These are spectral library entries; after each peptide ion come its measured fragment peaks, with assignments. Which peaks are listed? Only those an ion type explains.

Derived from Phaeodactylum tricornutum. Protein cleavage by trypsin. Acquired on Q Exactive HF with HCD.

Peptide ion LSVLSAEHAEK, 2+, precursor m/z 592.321
110.071   67 = imm H, 129.102   100 = y(1)-H2O
130.086   49 = y(1)-NH3, 147.113   51 = y(1)
173.129   81 = a(2), 183.113   27 = b(2)-H2O
201.123   72 = b(2), 282.179   76 = b(3)-H2O
484.253   55 = y(4), 684.326   21 = y(6)
771.362   90 = y(7), 867.422   21 = y(8)-NH3
884.442   31 = y(8)
Match confidence: 99%

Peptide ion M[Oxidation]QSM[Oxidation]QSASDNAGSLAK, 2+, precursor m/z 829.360
101.072   20 = imm Q, 129.102   27 = y(1)-H2O
130.086   10 = y(1)-NH3, 147.112   34 = y(1)
200.139   6 = y(2)-H2O, 212.103   30 = b(2)-CH4SO
218.150   55 = y(2), 235.074   25 = internal SM[Oxidation]
258.090   9 = b(2)-H2O, 259.074   31 = b(2)-NH3
276.101   100 = b(2), 299.134   32 = b(3)-CH4SO
331.234   22 = y(3), 345.122   12 = b(3)-H2O
363.133   59 = b(3), 418.267   21 = y(4)
475.287   41 = y(5), 492.158   12 = b(4)-H2O
510.172   9 = b(4), 546.324   30 = y(6)
565.776   7 = y(12)-H2O 2+, 660.371   41 = y(7)
775.392   26 = y(8), 862.427   59 = y(9)
933.459   52 = y(10), 1020.500   62 = y(11)
1131.526   41 = y(12)-NH3, 1148.553   25 = y(12)
1318.623   36 = y(14)-CH4SO
Match confidence: 99%

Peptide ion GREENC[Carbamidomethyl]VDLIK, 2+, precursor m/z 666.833
102.055   3 = imm E, 129.102   56 = y(1)-H2O
130.086   46 = y(1)-NH3, 147.113   73 = y(1)
197.104   3 = b(2)-NH3, 215.102   5 = internal VD
229.117   4 = internal DL, 242.185   4 = y(2)-H2O
244.092   9 = internal EN, 260.197   24 = y(2)
373.279   4 = y(3), 373.647   8 = b(6) 2+
480.695   4 = b(8) 2+, 586.262   5 = b(5)
746.285   12 = b(6), 960.377   100 = b(8)
1045.474   3 = a(9), 1073.461   30 = b(9)
1158.546   13 = a(10), 1186.547   9 = b(10)
Match confidence: 99%